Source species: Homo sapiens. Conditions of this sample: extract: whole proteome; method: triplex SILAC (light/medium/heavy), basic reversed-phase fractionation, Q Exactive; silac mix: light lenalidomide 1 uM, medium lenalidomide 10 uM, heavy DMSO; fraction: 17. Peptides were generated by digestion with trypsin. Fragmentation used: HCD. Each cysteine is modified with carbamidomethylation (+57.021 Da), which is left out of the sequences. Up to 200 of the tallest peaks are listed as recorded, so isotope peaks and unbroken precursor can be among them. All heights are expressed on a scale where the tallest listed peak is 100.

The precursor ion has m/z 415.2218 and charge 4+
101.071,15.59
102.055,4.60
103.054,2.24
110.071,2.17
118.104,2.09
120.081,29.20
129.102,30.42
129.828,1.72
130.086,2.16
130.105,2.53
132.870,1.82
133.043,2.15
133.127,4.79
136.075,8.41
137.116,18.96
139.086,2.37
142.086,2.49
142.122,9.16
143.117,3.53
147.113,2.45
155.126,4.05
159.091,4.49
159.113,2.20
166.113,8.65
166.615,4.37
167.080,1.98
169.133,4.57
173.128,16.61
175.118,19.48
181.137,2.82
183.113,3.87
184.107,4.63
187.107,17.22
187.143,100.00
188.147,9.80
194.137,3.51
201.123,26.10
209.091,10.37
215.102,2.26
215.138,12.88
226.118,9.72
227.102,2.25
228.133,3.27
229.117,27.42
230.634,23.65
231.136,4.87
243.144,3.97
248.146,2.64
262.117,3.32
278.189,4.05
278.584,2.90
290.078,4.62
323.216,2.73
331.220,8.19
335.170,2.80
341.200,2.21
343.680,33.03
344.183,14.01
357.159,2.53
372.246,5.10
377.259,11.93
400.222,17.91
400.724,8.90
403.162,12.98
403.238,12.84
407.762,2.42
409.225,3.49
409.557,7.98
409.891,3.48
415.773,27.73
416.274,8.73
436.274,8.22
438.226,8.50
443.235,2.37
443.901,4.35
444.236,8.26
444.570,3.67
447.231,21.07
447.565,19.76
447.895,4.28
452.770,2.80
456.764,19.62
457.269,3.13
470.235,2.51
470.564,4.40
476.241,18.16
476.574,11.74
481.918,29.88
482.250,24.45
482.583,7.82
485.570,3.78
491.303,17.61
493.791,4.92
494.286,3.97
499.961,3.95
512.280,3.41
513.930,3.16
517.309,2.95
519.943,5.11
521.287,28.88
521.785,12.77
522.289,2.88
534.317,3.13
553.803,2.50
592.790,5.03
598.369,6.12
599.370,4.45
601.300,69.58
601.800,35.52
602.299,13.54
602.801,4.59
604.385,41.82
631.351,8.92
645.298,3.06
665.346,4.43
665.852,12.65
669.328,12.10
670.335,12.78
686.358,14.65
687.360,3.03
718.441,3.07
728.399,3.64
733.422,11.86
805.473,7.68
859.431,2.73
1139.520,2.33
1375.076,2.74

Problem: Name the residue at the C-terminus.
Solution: R, that is, arginine.

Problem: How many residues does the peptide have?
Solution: 13 residues.

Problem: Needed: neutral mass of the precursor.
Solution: 1656.858 Da, obtained as 4 × (m/z − 1.00728).

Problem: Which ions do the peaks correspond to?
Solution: 175.118 -> y(1)+ | 331.220 -> y(2)+ | 166.113 -> y(2)++ | 230.634 -> y(3)++ | 686.358 -> y(5)+ | 343.680 -> y(5)++ | 400.222 -> y(6)++ | 456.764 -> y(7)++ | 521.287 -> y(8)++ | 601.300 -> y(9)++ | 665.346 -> y(10)++ | 443.901 -> y(10)+++ | 481.918 -> y(11)+++ | 215.138 -> b(2)+ | 859.431 -> b(7)+ | 443.235 -> y(3)-NH3+ | 669.328 -> y(5)-NH3+ | 335.170 -> y(5)-NH3++ | 512.280 -> y(8)-H2O++ | 592.790 -> y(9)-NH3++ | 187.143 -> a(2)+ | 209.091 -> int. PE-H2O | 227.102 -> int. PE | 228.133 -> int. LN | 243.144 -> int. NK | 290.078 -> int. CE | 403.162 -> int. CEI | 102.055 -> imm(E) | 133.043 -> imm(C(cam)) | 166.615 -> y(2)++ iso1 | 188.147 -> a(2)+ iso1 | 231.136 -> y(3)++ iso1 | 344.183 -> y(5)++ iso1 | 400.724 -> y(6)++ iso1 | 457.269 -> y(7)++ iso1 | 482.250 -> y(11)+++ iso1 | 482.583 -> y(11)+++ iso2 | 521.785 -> y(8)++ iso1 | 522.289 -> y(8)++ iso2 | 601.800 -> y(9)++ iso1 | 602.299 -> y(9)++ iso2 | 602.801 -> y(9)++ iso3 | 687.360 -> y(5)+ iso1

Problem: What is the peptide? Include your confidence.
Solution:
#1 TLNKCEILPEERR (confidence 0.99)